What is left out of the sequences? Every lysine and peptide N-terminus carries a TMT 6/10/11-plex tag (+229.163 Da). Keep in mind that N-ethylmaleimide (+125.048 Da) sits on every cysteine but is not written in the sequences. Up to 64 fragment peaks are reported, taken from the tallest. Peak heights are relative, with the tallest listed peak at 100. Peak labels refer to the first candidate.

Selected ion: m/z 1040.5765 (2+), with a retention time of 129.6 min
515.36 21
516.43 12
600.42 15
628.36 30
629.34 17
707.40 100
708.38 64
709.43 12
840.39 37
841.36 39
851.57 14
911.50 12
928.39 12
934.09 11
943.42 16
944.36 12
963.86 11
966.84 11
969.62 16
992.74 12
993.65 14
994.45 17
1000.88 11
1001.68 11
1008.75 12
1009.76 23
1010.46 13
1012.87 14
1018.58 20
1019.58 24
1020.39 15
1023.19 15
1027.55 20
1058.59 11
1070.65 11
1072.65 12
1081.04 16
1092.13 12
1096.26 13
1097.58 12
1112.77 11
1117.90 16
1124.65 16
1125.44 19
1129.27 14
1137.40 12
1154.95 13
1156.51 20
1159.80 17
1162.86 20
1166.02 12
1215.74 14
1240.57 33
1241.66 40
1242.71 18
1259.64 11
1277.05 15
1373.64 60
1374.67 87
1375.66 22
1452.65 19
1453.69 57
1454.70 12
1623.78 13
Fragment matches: y(4) = 707.40 | y(6) = 969.62 | y(7) = 1070.65 | y(9) = 1240.57 | b(3) = 515.36 | b(4) = 628.36 | b(6) = 840.39 | b(8) = 1010.46 | b(11) = 1373.64 | b(10)-NH3 = 1241.66 | b(12)-NH3 = 1453.69 | a(4) = 600.42 | y(11) or b(12)-H2O = 1452.65 | b(10)-NH3 isotope = 1242.71 | b(12)-NH3 isotope = 1454.70
Likeliest peptide: DIGLPN(+0.98)GLTFDPFSK
Conf.: medium, 65%

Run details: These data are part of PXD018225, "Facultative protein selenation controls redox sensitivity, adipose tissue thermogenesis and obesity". Sample organism: Mus musculus. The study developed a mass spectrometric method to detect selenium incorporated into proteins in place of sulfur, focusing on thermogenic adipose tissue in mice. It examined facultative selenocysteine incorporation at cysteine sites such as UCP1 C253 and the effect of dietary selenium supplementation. Digested with trypsin. These are CID spectra acquired on LTQ Orbitrap Velos. Low-resolution MS/MS; allow 0.5 m/z on fragment masses.